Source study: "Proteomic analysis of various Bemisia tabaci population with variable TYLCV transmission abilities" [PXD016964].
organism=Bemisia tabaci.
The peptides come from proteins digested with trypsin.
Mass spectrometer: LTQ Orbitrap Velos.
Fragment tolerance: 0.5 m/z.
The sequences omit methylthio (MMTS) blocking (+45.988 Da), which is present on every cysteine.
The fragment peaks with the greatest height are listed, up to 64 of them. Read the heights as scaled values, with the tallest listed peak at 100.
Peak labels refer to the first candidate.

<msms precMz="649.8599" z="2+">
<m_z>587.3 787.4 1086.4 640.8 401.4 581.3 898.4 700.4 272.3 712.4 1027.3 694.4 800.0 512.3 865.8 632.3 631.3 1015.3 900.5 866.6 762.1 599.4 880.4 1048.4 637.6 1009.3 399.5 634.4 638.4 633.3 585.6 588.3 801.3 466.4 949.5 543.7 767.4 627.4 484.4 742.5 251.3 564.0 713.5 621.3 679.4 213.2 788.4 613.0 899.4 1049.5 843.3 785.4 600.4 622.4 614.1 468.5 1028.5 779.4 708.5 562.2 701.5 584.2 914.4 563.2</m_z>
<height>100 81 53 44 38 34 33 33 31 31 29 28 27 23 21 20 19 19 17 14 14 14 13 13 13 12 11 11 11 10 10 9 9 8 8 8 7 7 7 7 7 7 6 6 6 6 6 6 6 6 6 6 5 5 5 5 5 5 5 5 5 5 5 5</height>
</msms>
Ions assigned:
272.3 y2 +PR
587.3 y4 +WE
700.4 y5 +I
787.4 y6 +S
900.5 y7 +L
1086.4 y9 +AD
213.2 b2 +VL
512.3 b5 +ADL
599.4 b6 +S
712.4 b7 +I
898.4 b8 +W
581.3 b6-H2O
694.4 b7-H2O
880.4 b8-H2O
484.4 a5
640.8 parent-H2O^2
588.3 y4 M+1
701.5 y5 M+1
713.5 b7 M+1
788.4 y6 M+1
899.4 b8 M+1
Peptide candidates:
1. VLADLSIWEPR | confident
PTMs: none | Molecular formula: C60H95N15O17 | Calculated mass: 1297.7030 Da | Intensity explained: 56% | Source protein: Ribosomal protein L20 (BEMITA_LOCUS8463, A0A9P0ACG7) | Location: 101-111 | Taxon: Bemisia tabaci | Observed mass: 1297.705 Da